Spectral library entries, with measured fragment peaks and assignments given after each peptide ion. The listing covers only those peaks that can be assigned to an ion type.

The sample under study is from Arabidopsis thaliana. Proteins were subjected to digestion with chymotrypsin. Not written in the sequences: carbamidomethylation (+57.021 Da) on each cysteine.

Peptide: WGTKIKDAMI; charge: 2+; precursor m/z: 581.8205
m=263.141 i=56 = y2
m=287.171 i=28 = internal-GTK
m=315.166 i=62 = internal-KDA
m=345.153 i=69 = b3
m=456.225 i=63 = b4-NH3
m=473.251 i=56 = b4
m=558.340 i=45 = a5
m=572.809 i=136 = parent-H2O²⁺
m=577.302 i=118 = y5
m=586.338 i=95 = b5
m=690.387 i=86 = y6
m=696.409 i=59 = b6-H2O
m=697.401 i=32 = b6-NH3
m=829.451 i=85 = b7
m=872.500 i=36 = a8
m=883.470 i=209 = b8-NH3
m=900.496 i=186 = b8
m=919.532 i=99 = y8
m=976.548 i=282 = y9
m=1003.543 i=61 = a9
m=1014.510 i=264 = b9-NH3
m=1031.536 i=245 = b9
m=1162.631 i=999 = parent
Confidence in the match: very strong, 99%

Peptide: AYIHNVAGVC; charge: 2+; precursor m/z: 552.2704
m=252.112 i=38 = internal-HN
m=278.117 i=59 = y2
m=351.177 i=38 = internal-HNV
m=365.196 i=62 = internal-IHN
m=422.216 i=54 = internal-HNVA
m=457.257 i=149 = a4
m=464.261 i=77 = internal-IHNV
m=485.250 i=265 = b4
m=571.299 i=115 = a5
m=582.267 i=73 = b5-NH3
m=599.294 i=942 = b5
m=670.370 i=369 = a6
m=681.330 i=97 = b6-NH3
m=698.361 i=611 = b6
m=741.402 i=28 = a7
m=751.387 i=57 = b7-H2O
m=756.352 i=73 = y7
m=769.400 i=346 = b7
m=798.428 i=110 = a8
m=826.423 i=999 = b8
m=869.426 i=60 = y8
m=897.492 i=319 = a9
m=925.491 i=226 = b9
Confidence in the match: very strong, 99%

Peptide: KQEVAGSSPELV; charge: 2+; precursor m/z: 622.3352
m=227.101 i=67 = internal-PE
m=231.171 i=42 = y2
m=340.189 i=63 = internal-PEL
m=386.206 i=57 = b3
m=439.250 i=41 = y4-H2O
m=457.265 i=207 = y4
m=485.274 i=84 = b4
m=528.313 i=43 = a5
m=544.293 i=35 = y5
m=556.310 i=166 = b5
m=595.315 i=25 = b6-H2O
m=613.329 i=88 = b6
m=682.354 i=94 = b7-H2O
m=700.363 i=255 = b7
m=759.397 i=77 = y8
m=769.381 i=412 = b8-H2O
m=787.395 i=779 = b8
m=866.432 i=49 = b9-H2O
m=995.477 i=76 = b10-H2O
m=1013.489 i=999 = b10
m=1126.571 i=80 = b11
Confidence in the match: very strong, 99%